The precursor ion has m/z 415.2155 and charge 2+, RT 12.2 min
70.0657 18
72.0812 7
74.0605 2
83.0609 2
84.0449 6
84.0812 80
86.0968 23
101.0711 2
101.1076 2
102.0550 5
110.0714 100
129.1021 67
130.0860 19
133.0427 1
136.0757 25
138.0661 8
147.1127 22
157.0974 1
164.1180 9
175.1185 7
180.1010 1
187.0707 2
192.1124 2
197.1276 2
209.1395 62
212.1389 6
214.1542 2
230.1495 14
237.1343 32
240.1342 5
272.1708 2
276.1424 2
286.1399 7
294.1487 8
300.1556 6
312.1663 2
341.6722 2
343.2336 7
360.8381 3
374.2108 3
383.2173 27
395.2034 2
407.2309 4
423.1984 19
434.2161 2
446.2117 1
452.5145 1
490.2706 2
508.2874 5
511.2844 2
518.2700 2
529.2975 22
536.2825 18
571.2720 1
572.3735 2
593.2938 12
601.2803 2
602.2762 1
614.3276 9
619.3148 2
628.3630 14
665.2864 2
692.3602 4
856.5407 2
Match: HVGELM(ox)K
Conf.: confident
Could also be: none in contention
Mods: oxidation on M6
Monoisotopic mass: 828.4164 Da
Error: +0.1 ppm
Bonds covered: 5 of 6
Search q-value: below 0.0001
From protein: Eukaryotic translation initiation factor 2 subunit 1 (MEDL_47404, A0A8S3TTB9)
Organism: Mytilus edulis
Precursor neutral mass: 828.416 Da
Interpreted peaks:
70.0657 18 ?
72.0812 7 immonium V
74.0605 2 ?
83.0609 2 ?
84.0449 6 immonium E-H2O
84.0812 80 immonium K-NH3
86.0968 23 immonium L/I
101.0711 2 ?
101.1076 2 immonium K
102.0550 5 immonium E
110.0714 100 immonium H
129.1021 67 y1-H2O
130.0860 19 y1-NH3
133.0427 1 ?
136.0757 25 ?
138.0661 8 ?
147.1127 22 y1
157.0974 1 int. VG
164.1180 9 ?
175.1185 7 ?
180.1010 1 ?
187.0707 2 int. GE
192.1124 2 ?
197.1276 2 ?
209.1395 62 a2
212.1389 6 ?
214.1542 2 ?
230.1495 14 y2-CH4SO
237.1343 32 b2
240.1342 5 ?
272.1708 2 ?
276.1424 2 b3-H2O
286.1399 7 int. VGE
294.1487 8 y2
300.1556 6 int. GEL
312.1663 2 ?
341.6722 2 ?
343.2336 7 y3-CH4SO
360.8381 3 ?
374.2108 3 ?
383.2173 27 prec-CH4SO++
395.2034 2 a4
407.2309 4 y3
423.1984 19 b4
434.2161 2 ?
446.2117 1 ?
452.5145 1 ?
490.2706 2 ?
508.2874 5 a5
511.2844 2 ?
518.2700 2 b5-H2O
529.2975 22 y5-CH4SO
536.2825 18 b5
571.2720 1 ?
572.3735 2 ?
593.2938 12 y5
601.2803 2 ?
602.2762 1 ?
614.3276 9 ?
619.3148 2 b6-CH4SO
628.3630 14 y6-CH4SO
665.2864 2 ?
692.3602 4 y6
856.5407 2 ?

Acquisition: Organism of origin: Mytilus edulis. The study tests how isolated mitochondria of the blue mussel respond to acute hypoxia-reoxygenation stress (10 min anoxia then 15 min reoxygenation) compared with normoxic controls. Enriched mitochondrial phosphoproteins were analysed by label-free LC-MS/MS in five biological replicates per condition. Sample conditions: material: digestive gland mitochondria; extract: phosphoprotein enrichment; treatment: hypoxia-reoxygenation (10 min anoxia, 15 min reoxygenation). Proteins were digested with trypsin. Which instrument? Q Exactive.